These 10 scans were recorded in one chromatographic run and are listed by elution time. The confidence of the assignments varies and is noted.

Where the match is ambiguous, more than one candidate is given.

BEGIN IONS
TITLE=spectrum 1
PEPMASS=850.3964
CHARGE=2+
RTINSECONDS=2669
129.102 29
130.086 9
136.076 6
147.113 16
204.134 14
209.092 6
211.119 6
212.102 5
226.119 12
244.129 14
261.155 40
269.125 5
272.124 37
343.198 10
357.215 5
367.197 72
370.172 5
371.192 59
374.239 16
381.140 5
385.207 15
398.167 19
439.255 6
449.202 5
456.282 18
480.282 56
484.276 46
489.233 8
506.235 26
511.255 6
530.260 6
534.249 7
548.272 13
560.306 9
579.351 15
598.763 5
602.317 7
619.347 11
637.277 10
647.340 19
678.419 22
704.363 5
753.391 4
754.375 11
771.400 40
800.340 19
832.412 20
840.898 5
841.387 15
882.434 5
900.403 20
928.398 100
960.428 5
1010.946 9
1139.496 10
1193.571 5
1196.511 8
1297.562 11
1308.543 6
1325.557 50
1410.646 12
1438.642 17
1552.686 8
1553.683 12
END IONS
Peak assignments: 147.113 y1 +K, 261.155 y2 +N, 374.239 y3 +I, 560.306 y5 +GE, 771.400 y7 +PN, 1193.571 y10 +MYQ, 506.235 b4, 637.277 b5 +M, 800.340 b6 +Y, 928.398 b7 +Q, 1139.496 b9 +PN, 1196.511 b10 +G, 598.763 b10^2, 1325.557 b11 +E, 1438.642 b12 +I, 1552.686 b13 +N, 129.102 y1-18, 130.086 y1-17, 244.129 y2-17, 357.215 y3-17, 753.391 y7-18, 754.375 y7-17, 882.434 y8-17, 211.119 b2-17, 1308.543 b11-17, 900.403 a7, 1297.562 a11, 1410.646 a12, 840.898 precursor-18^2, 841.387 precursor-17^2, 212.102 int. PN, 226.119 int. QP, 269.125 int. PNG, 398.167 int. PNGE, 511.255 int. PNGEI, 136.076 imm(Y), 1553.683 b13 isotope
Top candidate: ARYDMYQPNGEINK at M+1
Conf.: very high, 99%
Theoretical neutral mass: 1697.7832 Da | Matched intensity: 54% | Cleavages seen: 9 of 13 | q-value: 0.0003 | Taxon: Segatella baroniae | Precursor neutral mass: 1698.778 Da (M+1 peak)

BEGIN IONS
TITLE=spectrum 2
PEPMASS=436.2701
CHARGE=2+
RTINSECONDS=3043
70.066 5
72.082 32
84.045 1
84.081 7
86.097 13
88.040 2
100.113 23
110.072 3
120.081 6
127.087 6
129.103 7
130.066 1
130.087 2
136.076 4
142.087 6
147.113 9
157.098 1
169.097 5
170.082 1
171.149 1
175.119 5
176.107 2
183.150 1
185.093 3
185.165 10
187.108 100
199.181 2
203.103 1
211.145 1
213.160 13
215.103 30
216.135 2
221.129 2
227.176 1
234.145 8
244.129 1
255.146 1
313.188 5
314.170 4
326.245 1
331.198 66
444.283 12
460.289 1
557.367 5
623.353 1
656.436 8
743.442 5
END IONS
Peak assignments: 147.113 y1 +K, 234.145 y2 +S, 331.198 y3 +P, 444.283 y4 +I, 557.367 y5 +I, 656.436 y6 +V, 215.103 b2 +DV, 314.170 b3 +V, 129.103 y1-18, 130.087 y1-17, 216.135 y2-18, 313.188 y3-18, 88.040 a1, 187.108 a2, 157.098 int. PS-28, 183.150 int. IP-28, 185.093 int. PS, 185.165 int. VI-28, 199.181 int. II-28, 211.145 int. IP, 213.160 int. VI, 227.176 int. II, 326.245 int. VII, 70.066 imm(P), 72.082 imm(V), 84.081 imm(K-17), 86.097 imm(L/I)
Top candidate: DVVIIPSK at M+1
Conf.: very high, 99%
Theoretical neutral mass: 869.5222 Da | Matched intensity: 82% | Cleavages seen: 6 of 7 | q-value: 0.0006 | Taxon: Segatella baroniae | Precursor neutral mass: 870.526 Da (M+1 peak)

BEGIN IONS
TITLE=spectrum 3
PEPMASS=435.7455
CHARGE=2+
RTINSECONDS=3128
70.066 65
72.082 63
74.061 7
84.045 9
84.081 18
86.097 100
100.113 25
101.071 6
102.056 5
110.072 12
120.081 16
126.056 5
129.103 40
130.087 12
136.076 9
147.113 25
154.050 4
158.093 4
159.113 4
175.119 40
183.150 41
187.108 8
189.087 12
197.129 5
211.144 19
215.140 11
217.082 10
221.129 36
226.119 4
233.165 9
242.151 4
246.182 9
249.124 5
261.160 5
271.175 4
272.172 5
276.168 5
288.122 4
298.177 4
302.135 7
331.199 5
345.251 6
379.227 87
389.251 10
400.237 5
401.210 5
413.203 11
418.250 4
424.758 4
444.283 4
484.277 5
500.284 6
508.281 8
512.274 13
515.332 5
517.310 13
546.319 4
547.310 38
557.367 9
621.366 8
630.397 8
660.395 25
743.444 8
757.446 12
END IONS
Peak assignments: 147.113 y1 +K, 508.281 y4 +TM[+15.9949]I, 621.366 y5 +I, 249.124 b2 +TF, 129.103 y1-18, 130.087 y1-17, 444.283 y4-64, 557.367 y5-64, 74.061 a1, 221.129 a2, 84.081 imm(K-17), 86.097 imm(L/I), 120.081 imm(F)
Top candidate: TFITM[+15.9949]IK at M+1
Conf.: very low, 35%
Also possible: something else - moderate, 65%
Precursor neutral mass: 869.476 Da (M+1 peak)

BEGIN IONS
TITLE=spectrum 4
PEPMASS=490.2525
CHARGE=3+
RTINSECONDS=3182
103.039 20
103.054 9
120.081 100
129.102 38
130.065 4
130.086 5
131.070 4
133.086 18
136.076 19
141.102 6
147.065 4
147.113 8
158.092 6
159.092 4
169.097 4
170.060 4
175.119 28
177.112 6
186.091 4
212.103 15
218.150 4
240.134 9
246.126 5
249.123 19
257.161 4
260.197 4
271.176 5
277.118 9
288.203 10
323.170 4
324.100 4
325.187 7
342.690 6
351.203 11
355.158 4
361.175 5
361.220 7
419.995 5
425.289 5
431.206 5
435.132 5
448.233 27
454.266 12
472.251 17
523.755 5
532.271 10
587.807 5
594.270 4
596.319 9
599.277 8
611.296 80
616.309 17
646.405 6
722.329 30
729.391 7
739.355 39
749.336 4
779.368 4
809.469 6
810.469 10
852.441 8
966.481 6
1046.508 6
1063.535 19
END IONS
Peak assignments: 175.119 y1 +R, 288.203 y2 +I, 448.233 y3 +C[+57.0215], 611.296 y4 +Y, 739.355 y5 +Q, 852.441 y6 +I, 966.481 y7 +N, 1063.535 y8 +P, 532.271 y8^2, 596.319 y9^2 +K, 277.118 b2 +FE, 616.309 b5 +KPN, 729.391 b6 +I, 158.092 y1-17, 271.176 y2-17, 431.206 y3-17, 594.270 y4-17, 722.329 y5-17, 1046.508 y8-17, 523.755 y8-17^2, 587.807 y9-17^2, 599.277 b5-17, 249.123 a2, 212.103 int. PN, 324.100 int. YC[+57.0215], 325.187 int. PNI, 120.081 imm(F), 136.076 imm(Y)
Top candidate: FEKPNIQYC[+57.0215]IR at M+1
Conf.: very high, 99%
Theoretical neutral mass: 1466.7340 Da | Matched intensity: 65% | Cleavages seen: 9 of 10 | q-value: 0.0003 | Taxon: Segatella baroniae | Precursor neutral mass: 1467.736 Da (M+1 peak)

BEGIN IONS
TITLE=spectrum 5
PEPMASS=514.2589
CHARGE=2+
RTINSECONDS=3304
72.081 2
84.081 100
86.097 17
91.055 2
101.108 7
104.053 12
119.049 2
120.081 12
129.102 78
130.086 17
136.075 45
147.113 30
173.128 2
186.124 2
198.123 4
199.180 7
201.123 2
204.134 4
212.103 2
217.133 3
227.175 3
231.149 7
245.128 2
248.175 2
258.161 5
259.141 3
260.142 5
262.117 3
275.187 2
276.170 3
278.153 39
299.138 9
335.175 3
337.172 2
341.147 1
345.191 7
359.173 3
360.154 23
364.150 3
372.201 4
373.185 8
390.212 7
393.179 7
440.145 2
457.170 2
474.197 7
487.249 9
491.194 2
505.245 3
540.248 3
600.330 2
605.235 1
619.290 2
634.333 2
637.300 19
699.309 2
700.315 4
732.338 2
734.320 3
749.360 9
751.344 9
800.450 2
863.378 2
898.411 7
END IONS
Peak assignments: 147.113 y1 +K, 278.153 y2 +M, 393.179 y3 +D, 540.248 y4 +F, 637.300 y5 +P, 751.344 y6 +N, 898.411 y7 +F, 276.170 b2 +KF, 390.212 b3 +N, 634.333 b5 +PF, 749.360 b6 +D, 129.102 y1-18, 130.086 y1-17, 260.142 y2-18, 262.117 y4-17^2, 619.290 y5-18, 734.320 y6-17, 258.161 b2-18, 259.141 b2-17, 372.201 b3-18, 373.185 b3-17, 732.338 b6-17, 863.378 b7-17, 101.108 a1, 248.175 a2, 505.245 precursor-17^2, 359.173 int. FNP, 360.154 int. PFD, 474.197 int. NPFD, 491.194 int. PFDM, 84.081 imm(K-17), 104.053 imm(M), 120.081 imm(F)
Top candidate: KFNPFDMK at M+1
Conf.: very high, 99%
Theoretical neutral mass: 1025.5004 Da | Matched intensity: 73% | Cleavages seen: 7 of 7 | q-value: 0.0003 | Taxon: Segatella baroniae | Precursor neutral mass: 1026.503 Da (M+1 peak)

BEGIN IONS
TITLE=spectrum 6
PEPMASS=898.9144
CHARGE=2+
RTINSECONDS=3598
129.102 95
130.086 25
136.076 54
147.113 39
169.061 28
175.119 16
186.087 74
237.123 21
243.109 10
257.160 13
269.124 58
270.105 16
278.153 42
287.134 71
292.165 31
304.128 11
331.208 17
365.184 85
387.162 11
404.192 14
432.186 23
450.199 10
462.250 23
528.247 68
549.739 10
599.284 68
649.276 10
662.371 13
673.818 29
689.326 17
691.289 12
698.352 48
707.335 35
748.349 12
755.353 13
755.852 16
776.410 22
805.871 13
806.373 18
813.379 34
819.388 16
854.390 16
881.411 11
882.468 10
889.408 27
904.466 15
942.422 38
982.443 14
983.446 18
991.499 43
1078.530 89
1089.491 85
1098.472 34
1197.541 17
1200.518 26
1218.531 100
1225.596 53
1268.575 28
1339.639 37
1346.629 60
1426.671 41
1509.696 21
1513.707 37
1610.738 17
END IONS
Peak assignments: 147.113 y1 +K, 278.153 y2 +M, 365.184 y3 +S, 528.247 y4 +Y, 599.284 y5 +A, 698.352 y6 +V, 813.379 y7 +D, 942.422 y8 +E, 1089.491 y9 +F, 1218.531 y10 +E, 1346.629 y11 +K, 673.818 y11^2, 1509.696 y12 +Y, 755.353 y12^2, 1610.738 y13 +T, 805.871 y13^2, 186.087 b2 +GQ, 287.134 b3 +T, 450.199 b4 +Y, 707.335 b6 +KE, 983.446 b8 +FE, 1098.472 b9 +D, 549.739 b9^2, 1197.541 b10 +V, 1268.575 b11 +A, 129.102 y1-18, 130.086 y1-17, 1200.518 y10-18, 169.061 b2-17, 269.124 b3-18, 270.105 b3-17, 432.186 b4-18, 689.326 b6-18, 889.408 precursor-18^2, 292.165 int. YK, 136.076 imm(Y), 755.852 y12^2 isotope, 806.373 y13^2 isotope
Top candidate: GQTYKEFEDVAYSMK at M+1
Conf.: very high, 99%
Theoretical neutral mass: 1794.8135 Da | Matched intensity: 72% | Cleavages seen: 13 of 14 | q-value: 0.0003 | Taxon: Segatella baroniae | Precursor neutral mass: 1795.814 Da (M+1 peak)

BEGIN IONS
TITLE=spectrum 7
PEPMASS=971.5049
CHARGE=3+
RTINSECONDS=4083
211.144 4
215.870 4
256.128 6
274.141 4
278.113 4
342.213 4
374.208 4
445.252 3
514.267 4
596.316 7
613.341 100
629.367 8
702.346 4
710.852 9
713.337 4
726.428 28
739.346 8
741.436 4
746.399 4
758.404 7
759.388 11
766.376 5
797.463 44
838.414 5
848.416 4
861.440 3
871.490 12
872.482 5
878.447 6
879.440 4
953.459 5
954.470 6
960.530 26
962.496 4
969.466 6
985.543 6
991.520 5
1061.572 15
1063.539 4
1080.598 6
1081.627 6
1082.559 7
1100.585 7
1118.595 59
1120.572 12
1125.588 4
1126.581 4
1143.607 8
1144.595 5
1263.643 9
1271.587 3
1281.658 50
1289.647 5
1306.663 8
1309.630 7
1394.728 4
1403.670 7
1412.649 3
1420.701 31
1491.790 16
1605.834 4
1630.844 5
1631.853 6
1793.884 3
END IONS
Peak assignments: 445.252 y4, 613.341 y6 +PA, 726.428 y7 +I, 797.463 y8 +A, 960.530 y9 +Y, 1061.572 y10 +T, 1118.595 y11 +G, 1281.658 y12 +Y, 1394.728 y13 +I, 1491.790 y14 +P, 746.399 y14^2, 1605.834 y15 +N, 342.213 b3 +KNV, 629.367 b6 +TSV, 758.404 b7 +E, 871.490 b8 +I, 985.543 b9 +N, 1143.607 b11 +GT, 1306.663 b12 +Y, 1420.701 b13 +N, 710.852 b13^2, 759.388 b14^2 +P, 1630.844 b15 +I, 1793.884 b16 +Y, 596.316 y6-17, 1100.585 y11-18, 1263.643 y12-18, 1125.588 b11-18, 1126.581 b11-17, 1289.647 b12-17, 1403.670 b13-17, 702.346 b13-17^2, 211.144 int. PI, 278.113 int. YN, 374.208 int. PIY, 1631.853 b15 isotope
Top candidate: KNVTSVEINGTYNPIYGTYAIPAGNVR at M+1
Conf.: very high, 99%
Theoretical neutral mass: 2910.4876 Da | Matched intensity: 79% | Cleavages seen: 17 of 26 | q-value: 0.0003 | Taxon: Segatella baroniae | Precursor neutral mass: 2911.493 Da (M+1 peak)

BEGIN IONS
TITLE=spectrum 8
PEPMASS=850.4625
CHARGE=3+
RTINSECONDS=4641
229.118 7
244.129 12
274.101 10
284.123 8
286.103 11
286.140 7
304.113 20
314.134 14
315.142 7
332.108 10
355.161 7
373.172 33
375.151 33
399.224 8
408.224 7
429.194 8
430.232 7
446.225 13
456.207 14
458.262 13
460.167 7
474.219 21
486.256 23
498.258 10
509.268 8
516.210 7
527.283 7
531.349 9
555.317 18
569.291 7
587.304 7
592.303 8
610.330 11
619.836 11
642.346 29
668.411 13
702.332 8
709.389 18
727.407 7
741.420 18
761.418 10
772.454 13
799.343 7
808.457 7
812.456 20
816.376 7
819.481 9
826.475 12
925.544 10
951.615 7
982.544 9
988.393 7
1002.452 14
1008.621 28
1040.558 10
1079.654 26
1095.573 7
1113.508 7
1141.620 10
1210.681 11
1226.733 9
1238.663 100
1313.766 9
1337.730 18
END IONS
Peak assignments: 458.262 y4, 555.317 y5 +P, 642.346 y6 +S, 741.420 y7 +V, 812.456 y8 +A, 925.544 y9 +L, 1040.558 y10 +D, 1141.620 y11 +T, 1238.663 y12 +P, 619.836 y12^2, 1337.730 y13 +V, 244.129 b3 +SGV, 373.172 b4 +E, 486.256 b5 +I, 355.161 b4-18, 1095.573 b12-18, 286.140 int. GVE, 314.134 int. PTD, 399.224 int. GVEI, 498.258 int. PTDLA, 527.283 int. PAGSIT
Top candidate: SGVEIPAGSITTVVPTDLAVSPS[+27.9949]PVK
Conf.: high, 85%
Also possible: something else - very low, 15%
Theoretical neutral mass: 2548.3636 Da | Matched intensity: 45% | Cleavages seen: 13 of 25 | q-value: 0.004 | Taxon: Segatella baroniae | Precursor neutral mass: 2548.366 Da

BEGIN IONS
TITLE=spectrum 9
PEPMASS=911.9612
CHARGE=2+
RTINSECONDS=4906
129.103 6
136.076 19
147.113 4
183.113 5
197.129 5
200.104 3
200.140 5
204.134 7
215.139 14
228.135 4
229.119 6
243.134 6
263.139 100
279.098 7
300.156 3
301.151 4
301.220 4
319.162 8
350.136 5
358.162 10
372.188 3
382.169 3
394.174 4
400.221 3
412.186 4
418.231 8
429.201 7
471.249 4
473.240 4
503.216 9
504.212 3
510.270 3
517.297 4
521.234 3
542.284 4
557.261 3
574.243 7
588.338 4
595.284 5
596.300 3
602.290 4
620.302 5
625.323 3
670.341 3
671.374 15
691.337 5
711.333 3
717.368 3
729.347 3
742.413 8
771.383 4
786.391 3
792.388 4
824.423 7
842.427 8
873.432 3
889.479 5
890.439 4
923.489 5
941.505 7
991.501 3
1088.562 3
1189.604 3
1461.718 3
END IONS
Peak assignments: 263.139 y2 +PF, 229.119 b2 +LD, 358.162 b3 +E, 471.249 b4 +L, 542.284 b5 +A, 670.341 b6 +Q, 771.383 b7 +T, 842.427 b8 +A, 941.505 b9 +V, 1088.562 b10 +F, 1189.604 b11 +T, 1461.718 b14 +SQG, 717.368 y7-18, 824.423 b8-18, 923.489 b9-18, 301.151 int. AQT, 372.188 int. AQTA, 400.221 int. QTAV, 429.201 int. DELA
Top candidate: LDELAQTAVFTSQGVPF
Conf.: very high, 99%
Theoretical neutral mass: 1821.9149 Da | Matched intensity: 44% | Cleavages seen: 12 of 16 | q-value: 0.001 | Taxon: Segatella baroniae | Precursor neutral mass: 1821.908 Da

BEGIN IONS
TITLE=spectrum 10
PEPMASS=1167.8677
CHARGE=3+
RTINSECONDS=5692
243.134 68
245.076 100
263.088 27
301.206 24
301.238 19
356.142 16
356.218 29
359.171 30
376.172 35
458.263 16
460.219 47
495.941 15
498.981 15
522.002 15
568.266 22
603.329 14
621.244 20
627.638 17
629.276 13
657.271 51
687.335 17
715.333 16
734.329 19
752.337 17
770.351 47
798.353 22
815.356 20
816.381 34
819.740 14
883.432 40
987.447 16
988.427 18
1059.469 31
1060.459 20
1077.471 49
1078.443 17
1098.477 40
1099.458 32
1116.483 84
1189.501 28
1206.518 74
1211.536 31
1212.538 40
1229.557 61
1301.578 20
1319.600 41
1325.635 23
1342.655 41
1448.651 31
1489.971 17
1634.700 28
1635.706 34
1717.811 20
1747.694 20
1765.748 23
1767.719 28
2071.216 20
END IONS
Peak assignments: 263.088 y2 +ED, 376.172 y3 +L, 1717.811 y15, 243.134 b2 +EL, 356.218 b3 +L, 1077.471 b9, 1206.518 b10 +E, 1319.600 b11 +L, 1448.651 b12 +E, 1634.700 b14 +EG, 245.076 y2-18, 568.266 b5-18, 715.333 b6-18, 816.381 b7-18, 1059.469 b9-18, 1189.501 b10-17, 359.171 int. PFN, 460.219 int. PFNT, 657.271 int. PEETAE, 1635.706 b14 isotope
Top candidate: ELLDDFTNEELEEGM[+15.9949]PFNTPEETAEILLED at M+3
Conf.: moderate, 65%
Also possible: ELLDDFTNEELEEGMPFNTP[+15.9949]EETAEILLED at M+3 - very low, 10%; ELLDDFTNEELEEGMP[+15.9949]FNTPEETAEILLED at M+3 - very low, 10%; something else - very low, 15%
Taxon: Segatella baroniae | Precursor neutral mass: 3500.581 Da (M+3 peak)

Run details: The sample originates from Segatella baroniae B14. The proteins underwent trypsin digestion. Instrument: Q Exactive HF (fragmentation by HCD).